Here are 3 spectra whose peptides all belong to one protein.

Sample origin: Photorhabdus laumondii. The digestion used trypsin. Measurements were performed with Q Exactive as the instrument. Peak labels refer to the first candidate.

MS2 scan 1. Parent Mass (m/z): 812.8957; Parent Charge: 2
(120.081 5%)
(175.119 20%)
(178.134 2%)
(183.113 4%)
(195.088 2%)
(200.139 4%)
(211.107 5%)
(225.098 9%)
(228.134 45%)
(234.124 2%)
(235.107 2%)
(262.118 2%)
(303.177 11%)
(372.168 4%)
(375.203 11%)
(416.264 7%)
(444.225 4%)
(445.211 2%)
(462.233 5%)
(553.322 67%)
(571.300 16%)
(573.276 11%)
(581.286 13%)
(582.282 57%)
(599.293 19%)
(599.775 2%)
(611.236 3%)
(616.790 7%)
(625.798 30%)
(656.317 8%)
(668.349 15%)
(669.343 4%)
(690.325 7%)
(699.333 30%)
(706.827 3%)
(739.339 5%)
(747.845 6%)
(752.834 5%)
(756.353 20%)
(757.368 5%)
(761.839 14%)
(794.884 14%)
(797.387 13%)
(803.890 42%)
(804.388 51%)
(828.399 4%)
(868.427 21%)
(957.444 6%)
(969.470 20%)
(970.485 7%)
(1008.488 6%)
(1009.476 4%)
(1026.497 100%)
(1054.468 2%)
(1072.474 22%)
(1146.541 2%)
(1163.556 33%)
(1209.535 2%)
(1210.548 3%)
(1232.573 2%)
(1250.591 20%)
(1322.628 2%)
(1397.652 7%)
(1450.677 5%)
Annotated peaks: y1 +R at 175.119; y2 +Q at 303.177; y3 +L at 416.264; y4 +H at 553.322; y5 +D at 668.349; y6 +E at 797.387; y7 +A at 868.427; y8 +T at 969.470; y9 +G at 1026.497; y10 +H at 1163.556; y10++ at 582.282; y11 +S at 1250.591; y11++ at 625.798; y12 +F at 1397.652; y12++ at 699.333; y13++ +N at 756.353; b2 +LN at 228.134; b3 +F at 375.203; b4 +S at 462.233; b5 +H at 599.293; b6 +G at 656.317; b7 +T at 757.368; b8 +A at 828.399; b9 +E at 957.444; b10 +D at 1072.474; b11 +H at 1209.535; b12 +L at 1322.628; b13 +Q at 1450.677; y9-H2O at 1008.488; y9-NH3 at 1009.476; y10-NH3 at 1146.541; y10-H2O++ at 573.276; y11-H2O at 1232.573; y11-H2O++ at 616.790; y12-H2O++ at 690.325; y13-NH3++ at 747.845; b2-NH3 at 211.107; b4-H2O at 444.225; b4-NH3 at 445.211; b5-H2O at 581.286; b10-H2O at 1054.468; a2 at 200.139; a5 at 571.300; parent-H2O++ at 803.890; parent-NH3++ at 804.388; int HG at 195.088; int SH at 225.098; int NF-CO at 234.124; int FS at 235.107; int NF at 262.118; int FSH at 372.168; Imm-F at 120.081; y5 iso1 at 669.343; y8 iso1 at 970.485; b11 iso1 at 1210.548
Best hit: LNFSHGTAEDHLQR (near certain, 99%)

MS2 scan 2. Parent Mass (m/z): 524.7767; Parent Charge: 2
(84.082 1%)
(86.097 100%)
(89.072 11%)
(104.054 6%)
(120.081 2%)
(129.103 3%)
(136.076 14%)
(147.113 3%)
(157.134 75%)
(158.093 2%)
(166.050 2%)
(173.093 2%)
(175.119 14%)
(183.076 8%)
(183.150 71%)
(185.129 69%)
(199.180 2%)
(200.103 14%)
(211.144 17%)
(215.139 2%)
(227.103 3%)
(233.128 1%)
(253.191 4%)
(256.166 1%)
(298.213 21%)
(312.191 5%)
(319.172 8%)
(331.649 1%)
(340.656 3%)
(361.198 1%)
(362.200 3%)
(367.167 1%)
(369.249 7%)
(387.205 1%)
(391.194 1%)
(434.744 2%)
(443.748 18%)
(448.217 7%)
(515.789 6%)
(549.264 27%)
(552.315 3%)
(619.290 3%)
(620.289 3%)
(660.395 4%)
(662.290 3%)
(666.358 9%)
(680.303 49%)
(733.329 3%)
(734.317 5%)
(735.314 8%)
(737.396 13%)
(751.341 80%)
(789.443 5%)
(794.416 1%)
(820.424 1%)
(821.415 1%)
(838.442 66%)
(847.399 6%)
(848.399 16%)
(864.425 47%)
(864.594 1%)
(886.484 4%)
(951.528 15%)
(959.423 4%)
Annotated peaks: y1 +R at 175.119; y3 +SG at 319.172; y4 +E at 448.217; y5 +T at 549.264; y6 +M at 680.303; y6++ at 340.656; y7 +A at 751.341; y8 +I at 864.425; b2 +AI at 185.129; b3 +I at 298.213; b4 +A at 369.249; y1-NH3 at 158.093; y6-H2O at 662.290; y6-H2O++ at 331.649; y7-H2O at 733.329; y7-NH3 at 734.317; y7-H2O++ at 367.167; y8-NH3 at 847.399; a2 at 157.134; Imm-L/I at 86.097; Imm-M at 104.054
Best hit: AIIAMTESGR (near certain, 99%)

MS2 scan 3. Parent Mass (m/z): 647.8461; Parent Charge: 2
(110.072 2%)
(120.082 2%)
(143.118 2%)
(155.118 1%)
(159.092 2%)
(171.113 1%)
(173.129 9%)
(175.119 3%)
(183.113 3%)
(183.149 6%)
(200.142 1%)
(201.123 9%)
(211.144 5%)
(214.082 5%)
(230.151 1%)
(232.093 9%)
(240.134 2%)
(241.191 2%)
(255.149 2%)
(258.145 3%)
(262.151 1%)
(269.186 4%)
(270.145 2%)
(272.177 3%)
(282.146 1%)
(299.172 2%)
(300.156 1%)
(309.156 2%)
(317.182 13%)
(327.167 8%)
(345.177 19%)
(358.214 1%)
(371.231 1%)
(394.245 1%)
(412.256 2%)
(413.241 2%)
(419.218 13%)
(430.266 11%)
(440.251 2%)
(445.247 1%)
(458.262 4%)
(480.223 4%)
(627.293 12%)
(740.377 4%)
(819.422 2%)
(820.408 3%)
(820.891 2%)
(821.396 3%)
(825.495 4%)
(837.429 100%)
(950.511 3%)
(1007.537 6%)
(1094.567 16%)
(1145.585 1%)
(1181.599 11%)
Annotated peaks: y1 +R at 175.119; y2 +S at 262.151; y4 +SM at 480.223; y5 +F at 627.293; y6 +I at 740.377; y7 +P at 837.429; y7++ at 419.218; y8 +L at 950.511; y9 +G at 1007.537; y10 +S at 1094.567; y11 +S at 1181.599; b2 +IS at 201.123; b4 +SG at 345.177; b5 +L at 458.262; y7-H2O at 819.422; y7-NH3 at 820.408; b2-H2O at 183.113; b3-H2O at 270.145; b4-H2O at 327.167; b5-H2O at 440.251; a2 at 173.129; a4 at 317.182; a5 at 430.266; int GL-CO at 143.118; int GL at 171.113; int LP-CO at 183.149; int LP at 211.144; int SSG-H2O at 214.082; int SSG at 232.093; int SGL-H2O at 240.134; int SGL at 258.145; int PIF at 358.214; int PIFS at 445.247; Imm-F at 120.082
Best hit: ISSGLPIFSMSR (near certain, 99%)

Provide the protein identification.
Pyruvate kinase (pyk, A0A6L9JL40).

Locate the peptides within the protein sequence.
LNFSHGTAEDHLQR (37-50), AIIAMTESGR (381-390), ISSGLPIFSMSR (398-409).

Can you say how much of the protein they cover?
Residue count: 36 covered of 480 total (8%).